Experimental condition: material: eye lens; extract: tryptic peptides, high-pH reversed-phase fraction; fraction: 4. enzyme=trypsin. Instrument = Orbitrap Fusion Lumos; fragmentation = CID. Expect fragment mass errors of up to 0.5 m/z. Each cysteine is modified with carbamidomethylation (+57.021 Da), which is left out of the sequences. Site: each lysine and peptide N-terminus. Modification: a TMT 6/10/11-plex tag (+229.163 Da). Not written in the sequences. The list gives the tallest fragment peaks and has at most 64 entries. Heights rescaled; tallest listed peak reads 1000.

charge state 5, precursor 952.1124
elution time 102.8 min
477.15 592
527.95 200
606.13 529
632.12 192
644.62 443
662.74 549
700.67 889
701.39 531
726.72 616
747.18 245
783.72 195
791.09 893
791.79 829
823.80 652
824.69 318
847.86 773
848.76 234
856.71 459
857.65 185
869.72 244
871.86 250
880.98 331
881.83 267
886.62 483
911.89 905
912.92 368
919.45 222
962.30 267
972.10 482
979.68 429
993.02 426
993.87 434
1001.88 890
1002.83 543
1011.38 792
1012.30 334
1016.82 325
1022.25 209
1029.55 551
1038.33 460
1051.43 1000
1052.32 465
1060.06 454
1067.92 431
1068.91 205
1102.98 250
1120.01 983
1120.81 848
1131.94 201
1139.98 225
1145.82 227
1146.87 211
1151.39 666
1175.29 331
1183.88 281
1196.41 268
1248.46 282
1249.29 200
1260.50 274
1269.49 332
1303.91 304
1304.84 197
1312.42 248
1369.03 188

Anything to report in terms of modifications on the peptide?
No reportable modification.

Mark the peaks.
y6 = 644.62, y8 = 856.71, y17++ = 1051.43, y17+++ = 701.39, y19++ = 1183.88, y20++ = 1248.46, y21++ = 1312.42, y22++ = 1369.03, y25+++ = 1022.25, y27+++ = 1102.98, b6++ = 606.13, b9++ = 791.09, b15++ = 1131.94, b16++ = 1196.41, b17++ = 1260.50, b19+++ = 919.45, b2 or y11++ = 700.67, y18++ or b24+++ = 1120.01, y8 M+1 = 857.65

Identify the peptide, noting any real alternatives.
KLHDEEIQELQAQIQEQHVQIDMDVSKPDLTAALR, probability 99%

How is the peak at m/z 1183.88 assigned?
The peak at m/z 1183.88 belongs to y19++, i.e. the last 19 residues (QHVQIDMDVSKPDLTAALR), charge 2+.

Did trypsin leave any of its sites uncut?
The count is 1, after K1.

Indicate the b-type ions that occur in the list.
b6, b9, b15, b16, b17 and b19.

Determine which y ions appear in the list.
y6, y8, y17, y19, y20, y21, y22, y25 and y27.